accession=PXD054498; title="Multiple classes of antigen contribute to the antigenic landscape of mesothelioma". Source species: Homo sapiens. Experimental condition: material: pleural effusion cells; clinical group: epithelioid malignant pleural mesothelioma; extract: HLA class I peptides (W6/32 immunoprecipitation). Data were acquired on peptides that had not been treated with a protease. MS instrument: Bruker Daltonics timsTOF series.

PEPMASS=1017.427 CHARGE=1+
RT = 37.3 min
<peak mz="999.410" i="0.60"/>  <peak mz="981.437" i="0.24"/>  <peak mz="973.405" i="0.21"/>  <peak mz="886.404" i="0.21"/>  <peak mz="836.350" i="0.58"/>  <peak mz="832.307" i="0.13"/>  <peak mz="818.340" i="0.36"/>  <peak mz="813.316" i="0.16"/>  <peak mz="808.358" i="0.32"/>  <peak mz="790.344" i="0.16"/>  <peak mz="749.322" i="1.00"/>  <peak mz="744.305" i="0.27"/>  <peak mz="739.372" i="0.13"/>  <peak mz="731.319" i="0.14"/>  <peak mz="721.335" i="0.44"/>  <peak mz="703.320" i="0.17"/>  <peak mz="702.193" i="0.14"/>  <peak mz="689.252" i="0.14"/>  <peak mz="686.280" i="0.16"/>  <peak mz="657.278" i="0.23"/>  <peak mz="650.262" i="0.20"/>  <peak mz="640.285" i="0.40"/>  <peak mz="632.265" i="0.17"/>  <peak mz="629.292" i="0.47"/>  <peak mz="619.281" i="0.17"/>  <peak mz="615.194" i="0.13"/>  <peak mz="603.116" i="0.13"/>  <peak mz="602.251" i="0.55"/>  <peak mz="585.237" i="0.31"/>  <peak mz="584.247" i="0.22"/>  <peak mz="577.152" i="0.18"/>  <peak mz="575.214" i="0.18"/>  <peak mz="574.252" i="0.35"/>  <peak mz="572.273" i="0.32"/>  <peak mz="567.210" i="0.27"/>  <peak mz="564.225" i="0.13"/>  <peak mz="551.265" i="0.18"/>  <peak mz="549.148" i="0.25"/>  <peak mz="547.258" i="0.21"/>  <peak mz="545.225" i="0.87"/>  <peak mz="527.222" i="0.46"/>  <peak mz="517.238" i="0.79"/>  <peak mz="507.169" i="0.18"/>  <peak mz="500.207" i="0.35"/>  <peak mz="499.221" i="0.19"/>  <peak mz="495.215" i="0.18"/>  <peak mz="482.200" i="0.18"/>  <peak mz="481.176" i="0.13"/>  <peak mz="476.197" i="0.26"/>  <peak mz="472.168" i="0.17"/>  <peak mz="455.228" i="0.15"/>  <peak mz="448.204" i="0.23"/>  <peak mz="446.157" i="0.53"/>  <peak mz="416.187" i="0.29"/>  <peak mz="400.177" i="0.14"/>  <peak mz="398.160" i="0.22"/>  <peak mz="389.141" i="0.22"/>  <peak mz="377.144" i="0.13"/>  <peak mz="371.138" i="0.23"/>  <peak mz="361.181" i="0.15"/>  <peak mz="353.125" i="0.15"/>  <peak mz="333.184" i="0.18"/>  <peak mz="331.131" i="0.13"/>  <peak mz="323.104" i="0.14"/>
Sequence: WSDGVGFSY - very high
PTMs: none
Theoretical neutral mass: 1016.4240 Da
Intensity explained: 50%
Cleavages seen: 7 of 8
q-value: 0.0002
Source protein: C-type mannose receptor 2 (MRC2, Q9UBG0)
Position in protein: 761-769
Species: Homo sapiens
Measured neutral mass: 1016.420 Da
Annotated peaks: 416.187 y3, 572.273 y5, 629.292 y6, 744.305 y7, 389.141 b3, 446.157 b4, 545.225 b5, 602.251 b6, 749.322 b7, 836.350 b8, 813.316 y8-H2O, 527.222 b5-H2O, 584.247 b6-H2O, 731.319 b7-H2O, 818.340 b8-H2O, 517.238 a5, 574.252 a6, 808.358 a8, 999.410 prec-H2O, 361.181 int. GVGF